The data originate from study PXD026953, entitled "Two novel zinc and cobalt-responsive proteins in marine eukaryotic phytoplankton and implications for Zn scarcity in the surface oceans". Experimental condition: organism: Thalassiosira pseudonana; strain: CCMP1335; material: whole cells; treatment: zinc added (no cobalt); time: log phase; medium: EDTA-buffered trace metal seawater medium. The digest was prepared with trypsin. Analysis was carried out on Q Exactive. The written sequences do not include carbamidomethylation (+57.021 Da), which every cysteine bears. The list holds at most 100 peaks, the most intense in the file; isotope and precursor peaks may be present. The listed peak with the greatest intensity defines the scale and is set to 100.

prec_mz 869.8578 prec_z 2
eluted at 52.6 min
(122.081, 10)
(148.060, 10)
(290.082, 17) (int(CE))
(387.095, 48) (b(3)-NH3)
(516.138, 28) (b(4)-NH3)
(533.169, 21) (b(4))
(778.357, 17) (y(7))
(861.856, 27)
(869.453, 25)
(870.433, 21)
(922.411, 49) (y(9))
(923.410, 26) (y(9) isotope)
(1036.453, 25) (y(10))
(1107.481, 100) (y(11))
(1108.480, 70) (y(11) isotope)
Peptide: QDCEVANGSDCGGITR (probable)
Mods: only the fixed ones
Error: -2.1 ppm
Share of listed intensity explained: 81%
Backbone bonds with an ion: 5 of 15
Protein: p100 (p100, B2BEU0)
Residues: 57-72
Measured neutral mass: 1737.701 Da